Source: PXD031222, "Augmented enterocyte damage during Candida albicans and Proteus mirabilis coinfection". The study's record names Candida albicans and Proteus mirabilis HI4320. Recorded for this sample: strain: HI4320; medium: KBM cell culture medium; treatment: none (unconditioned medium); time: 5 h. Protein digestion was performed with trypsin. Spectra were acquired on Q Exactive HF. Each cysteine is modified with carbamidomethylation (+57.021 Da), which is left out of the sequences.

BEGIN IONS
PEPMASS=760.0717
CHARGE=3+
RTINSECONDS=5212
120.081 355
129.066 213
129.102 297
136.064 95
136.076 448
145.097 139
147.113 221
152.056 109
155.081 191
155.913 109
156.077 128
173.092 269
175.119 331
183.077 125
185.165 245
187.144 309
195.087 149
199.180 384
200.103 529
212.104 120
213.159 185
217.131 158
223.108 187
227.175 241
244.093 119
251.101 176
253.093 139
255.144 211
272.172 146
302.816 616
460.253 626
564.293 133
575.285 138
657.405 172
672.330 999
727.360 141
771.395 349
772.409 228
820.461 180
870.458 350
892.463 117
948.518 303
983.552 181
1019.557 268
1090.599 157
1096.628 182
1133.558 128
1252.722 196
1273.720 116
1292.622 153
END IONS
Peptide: AGAQQYAAQHGVILVVPDTSPR (0.99)
Molecular formula: C100H160N30O31 | Calculated monoisotopic mass: 2277.1866 Da | Precursor error: +2.9 ppm | Share of listed intensity explained: 51% | Backbone bonds with an ion: 12 of 21 | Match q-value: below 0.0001 | Species: Proteus mirabilis | Measured neutral mass: 2277.193 Da
Fragment annotation:
y1 175.119
y2 272.172
y4 460.253
y5 575.285
y6 672.330
y7 771.395
y8 870.458
y9 983.552
y10 1096.628
y12 1252.722
b2 129.066
b3 200.103
y2-NH3 255.144
int(VI-CO) 185.165
int(HG) 195.087
int(IL-CO) 199.180
int(VI) 213.159
int(IL) 227.175
imm. Y 136.076